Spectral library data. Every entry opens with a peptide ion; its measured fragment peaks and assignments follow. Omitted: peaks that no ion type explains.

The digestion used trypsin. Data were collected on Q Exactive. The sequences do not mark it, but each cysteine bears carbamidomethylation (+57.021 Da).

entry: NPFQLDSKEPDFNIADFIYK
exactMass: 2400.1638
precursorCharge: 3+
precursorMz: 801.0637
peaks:
101.07 ; intensité 3 Imm-Q
120.08 ; intensité 100 Imm-F
129.10 ; intensité 60 y1-H2O
130.09 ; intensité 13 y1-NH3
136.08 ; intensité 24 Imm-Y
147.11 ; intensité 20 y1
184.11 ; intensité 10 a2
185.09 ; intensité 6 PD-CO internal
195.08 ; intensité 15 b2-NH3
200.14 ; intensité 4 NI-CO internal
212.10 ; intensité 15 b2
213.09 ; intensité 19 PD internal
216.13 ; intensité 11 SK internal
228.13 ; intensité 2 NI internal
229.12 ; intensité 2 LD internal
235.11 ; intensité 4 DF-CO internal
245.13 ; intensité 9 PF internal
262.12 ; intensité 6 FN internal
263.10 ; intensité 5 DF internal
276.13 ; intensité 12 FQ internal
292.17 ; intensité 6 y2-H2O
299.17 ; intensité 2 NIA internal
310.18 ; intensité 49 y2
327.17 ; intensité 3 SKE-H2O internal
334.14 ; intensité 13 ADF internal
341.16 ; intensité 13 b3-H2O
342.14 ; intensité 27 b3-NH3
345.18 ; intensité 5 SKE internal
359.17 ; intensité 17 b3
373.19 ; intensité 16 PFQ internal
414.20 ; intensité 5 NIAD internal
423.26 ; intensité 6 y3
447.22 ; intensité 7 IADF internal
460.21 ; intensité 8 DSKE internal
470.20 ; intensité 9 b4-NH3
474.20 ; intensité 10 PDFN internal
486.27 ; intensité 2 PFQL internal
487.23 ; intensité 5 b4
570.33 ; intensité 17 y4
587.28 ; intensité 7 PDFNI internal
658.32 ; intensité 3 PDFNIA internal
685.35 ; intensité 14 y5
756.40 ; intensité 33 y6
869.47 ; intensité 9 y7
983.51 ; intensité 9 y8
1013.48 ; intensité 2 y17-NH3(2+)
1042.50 ; intensité 2 b9-NH3
1130.58 ; intensité 10 y9
1324.63 ; intensité 2 y11-H2O
1342.67 ; intensité 45 y11
1471.70 ; intensité 4 y12
//
Match confidence: very strong

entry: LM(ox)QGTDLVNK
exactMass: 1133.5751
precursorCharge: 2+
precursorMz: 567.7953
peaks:
101.07 ; intensité 25 Imm-Q
129.10 ; intensité 96 y1-H2O
130.09 ; intensité 34 y1-NH3
147.11 ; intensité 39 y1
197.13 ; intensité 33 b2-CH4SO
243.14 ; intensité 4 y2-H2O
244.13 ; intensité 30 y2-NH3
256.09 ; intensité 4 GTD-H2O internal
261.13 ; intensité 41 b2
261.15 ; intensité 100 y2
274.10 ; intensité 9 GTD internal
325.19 ; intensité 18 b3-CH4SO
330.16 ; intensité 5 TDL internal
333.12 ; intensité 5 M(ox)QG internal
360.22 ; intensité 26 y3
387.19 ; intensité 7 GTDL internal
402.16 ; intensité 7 QGTD internal
442.23 ; intensité 4 DLVN internal
473.31 ; intensité 26 y4
598.28 ; intensité 8 b6-CH4SO
746.40 ; intensité 42 y7
856.44 ; intensité 17 y8-H2O
857.43 ; intensité 54 y8-NH3
874.47 ; intensité 12 y8
//
Match confidence: very strong

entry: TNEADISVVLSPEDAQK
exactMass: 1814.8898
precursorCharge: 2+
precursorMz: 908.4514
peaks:
101.07 ; intensité 3 Imm-Q
102.06 ; intensité 3 Imm-E
129.10 ; intensité 5 y1-H2O
130.09 ; intensité 2 y1-NH3
147.11 ; intensité 7 y1
183.08 ; intensité 3 EA-H2O internal
185.09 ; intensité 4 SP internal
187.11 ; intensité 2 SV internal
199.07 ; intensité 11 b2-NH3
199.11 ; intensité 4 PE-CO internal
201.09 ; intensité 2 EA internal
201.12 ; intensité 10 IS internal
216.10 ; intensité 50 b2
226.08 ; intensité 5 NE-H2O internal
227.10 ; intensité 10 PE internal
229.12 ; intensité 3 DI internal
244.09 ; intensité 15 NE internal
257.16 ; intensité 5 y2-H2O
258.14 ; intensité 12 y2-NH3
268.16 ; intensité 8 SVV-H2O internal
275.17 ; intensité 3 y2
286.17 ; intensité 11 SVV internal
297.12 ; intensité 2 NEA-H2O internal
298.10 ; intensité 16 EAD-H2O internal
298.14 ; intensité 4 DIS-H2O internal
315.13 ; intensité 8 NEA internal
316.11 ; intensité 11 EAD internal
316.15 ; intensité 3 DIS internal
327.13 ; intensité 3 b3-H2O
328.11 ; intensité 11 b3-NH3
342.13 ; intensité 21 PED internal
345.14 ; intensité 31 b3
346.21 ; intensité 17 y3
399.15 ; intensité 11 b4-NH3
413.17 ; intensité 13 PEDA internal
416.18 ; intensité 5 b4
430.15 ; intensité 7 NEAD internal
461.24 ; intensité 20 y4
513.19 ; intensité 4 b5-H2O
514.18 ; intensité 14 b5-NH3
531.20 ; intensité 29 b5
541.22 ; intensité 13 PEDAQ internal
626.28 ; intensité 5 b6-H2O
627.25 ; intensité 3 b6-NH3
670.31 ; intensité 3 y6-NH3
687.33 ; intensité 100 y6
756.35 ; intensité 6 y7-H2O
774.36 ; intensité 72 y7
887.44 ; intensité 44 y8
986.52 ; intensité 41 y9
1172.61 ; intensité 35 y11
//
Match confidence: very strong